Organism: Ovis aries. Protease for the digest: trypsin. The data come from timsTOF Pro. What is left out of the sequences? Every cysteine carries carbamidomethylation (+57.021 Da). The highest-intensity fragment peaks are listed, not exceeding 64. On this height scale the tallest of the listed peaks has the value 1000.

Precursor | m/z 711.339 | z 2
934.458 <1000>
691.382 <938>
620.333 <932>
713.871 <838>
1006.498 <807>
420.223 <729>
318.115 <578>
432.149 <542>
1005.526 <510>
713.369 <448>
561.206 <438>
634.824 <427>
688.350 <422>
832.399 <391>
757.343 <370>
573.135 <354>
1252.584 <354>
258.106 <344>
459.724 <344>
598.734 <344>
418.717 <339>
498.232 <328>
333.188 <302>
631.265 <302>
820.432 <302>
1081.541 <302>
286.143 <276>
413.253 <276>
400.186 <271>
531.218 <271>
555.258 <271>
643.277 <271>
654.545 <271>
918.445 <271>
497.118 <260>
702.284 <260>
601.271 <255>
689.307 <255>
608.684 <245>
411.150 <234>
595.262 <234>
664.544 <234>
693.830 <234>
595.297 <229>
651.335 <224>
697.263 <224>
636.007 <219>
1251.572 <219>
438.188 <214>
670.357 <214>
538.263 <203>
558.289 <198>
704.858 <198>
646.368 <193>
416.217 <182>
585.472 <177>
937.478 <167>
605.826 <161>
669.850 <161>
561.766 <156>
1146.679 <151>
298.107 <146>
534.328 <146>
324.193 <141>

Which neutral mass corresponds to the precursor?
1420.663 Da; that is (m/z − 1.00728) times 2.

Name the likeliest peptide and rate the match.
AVDMANEASLSSAR (99%)

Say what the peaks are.
y9 934.46; y7 691.38; y6 620.33; y4 420.22; int(DMA) 318.12; y3 333.19; y8 820.43; b3 286.14; y12 1251.57

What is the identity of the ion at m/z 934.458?
m/z 934.458 corresponds to y9, i.e. the last 9 residues (NEASLSSAR), charge 1+.

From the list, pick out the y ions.
y3, y4, y6, y7, y8, y9 and y12.